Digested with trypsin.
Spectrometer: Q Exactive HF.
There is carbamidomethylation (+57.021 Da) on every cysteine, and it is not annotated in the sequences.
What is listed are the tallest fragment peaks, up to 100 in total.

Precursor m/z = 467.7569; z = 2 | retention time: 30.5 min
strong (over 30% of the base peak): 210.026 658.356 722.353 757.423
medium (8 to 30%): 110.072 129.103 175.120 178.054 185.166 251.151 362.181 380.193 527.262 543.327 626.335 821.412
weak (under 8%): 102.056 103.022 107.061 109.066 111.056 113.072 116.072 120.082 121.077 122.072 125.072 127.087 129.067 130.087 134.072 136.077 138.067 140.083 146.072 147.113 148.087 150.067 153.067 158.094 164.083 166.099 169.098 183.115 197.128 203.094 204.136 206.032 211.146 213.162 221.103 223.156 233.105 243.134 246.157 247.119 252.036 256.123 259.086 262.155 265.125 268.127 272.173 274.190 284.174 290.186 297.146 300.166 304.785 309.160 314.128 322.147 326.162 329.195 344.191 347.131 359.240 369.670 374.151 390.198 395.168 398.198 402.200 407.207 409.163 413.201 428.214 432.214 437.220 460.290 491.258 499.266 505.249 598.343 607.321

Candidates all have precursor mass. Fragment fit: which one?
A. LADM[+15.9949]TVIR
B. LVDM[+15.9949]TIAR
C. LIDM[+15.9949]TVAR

It is B, LVDM[+15.9949]TIAR.

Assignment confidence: high
Marked peaks:
158.094  y1-NH3
175.120  y1
185.166  a2
213.162  b2
246.157  y2
359.240  y3
460.290  y4
543.327  y5-CH4SO
607.321  y5
658.356  y6-CH4SO
722.353  y6
757.423  y7-CH4SO
821.412  y7